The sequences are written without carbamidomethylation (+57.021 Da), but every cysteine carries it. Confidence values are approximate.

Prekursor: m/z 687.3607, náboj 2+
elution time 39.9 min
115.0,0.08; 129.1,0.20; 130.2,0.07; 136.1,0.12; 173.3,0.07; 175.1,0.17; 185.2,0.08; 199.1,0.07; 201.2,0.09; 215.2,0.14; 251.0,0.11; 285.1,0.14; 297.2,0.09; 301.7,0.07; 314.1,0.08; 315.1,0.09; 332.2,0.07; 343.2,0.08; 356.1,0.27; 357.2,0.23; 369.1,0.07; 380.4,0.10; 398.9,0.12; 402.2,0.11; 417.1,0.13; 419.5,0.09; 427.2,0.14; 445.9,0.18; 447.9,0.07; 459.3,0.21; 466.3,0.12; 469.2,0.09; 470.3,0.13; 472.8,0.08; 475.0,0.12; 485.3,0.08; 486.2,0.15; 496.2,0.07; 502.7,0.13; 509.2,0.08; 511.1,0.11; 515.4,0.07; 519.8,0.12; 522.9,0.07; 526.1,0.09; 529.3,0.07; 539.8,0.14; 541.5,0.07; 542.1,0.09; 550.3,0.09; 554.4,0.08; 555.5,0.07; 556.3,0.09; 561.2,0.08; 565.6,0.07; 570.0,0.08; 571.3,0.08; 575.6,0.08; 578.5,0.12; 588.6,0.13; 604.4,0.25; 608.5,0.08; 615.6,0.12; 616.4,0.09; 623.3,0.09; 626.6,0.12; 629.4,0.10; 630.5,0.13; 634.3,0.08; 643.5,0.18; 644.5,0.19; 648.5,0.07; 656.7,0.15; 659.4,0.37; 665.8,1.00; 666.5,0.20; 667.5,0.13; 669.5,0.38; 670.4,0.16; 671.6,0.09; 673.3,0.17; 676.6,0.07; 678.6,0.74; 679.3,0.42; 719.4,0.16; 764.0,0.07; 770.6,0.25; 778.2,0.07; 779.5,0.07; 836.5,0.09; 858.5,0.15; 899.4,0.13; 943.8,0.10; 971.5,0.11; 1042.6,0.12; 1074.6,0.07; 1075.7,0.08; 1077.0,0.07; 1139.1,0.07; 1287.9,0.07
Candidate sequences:
1) [+43.0058]-ASLAIRDEAQTR, probability 0.70
Neutral mass: 1372.707 Da
Fragment assignments: 115.0: b(1)+, 175.1: y(1)+, 297.2: b(3)-H2O+, 315.1: b(3)+, 604.4: y(5)+, 630.5: y(11)++, 678.6: precursor-H2O++, 679.3: precursor-NH3++, 719.4: y(6)+, 770.6: b(7)+, 899.4: b(8)+, 1042.6: y(9)-NH3+

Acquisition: Organism of origin: Methylorubrum extorquens PA1. Conditions of this sample: strain: PA1; material: bacterial cells; setting: in planta (Arabidopsis thaliana phyllosphere). Digest: trypsin. Acquired on Orbitrap Fusion with HCD. Fragments were measured at unit resolution, so match them within 0.5 m/z.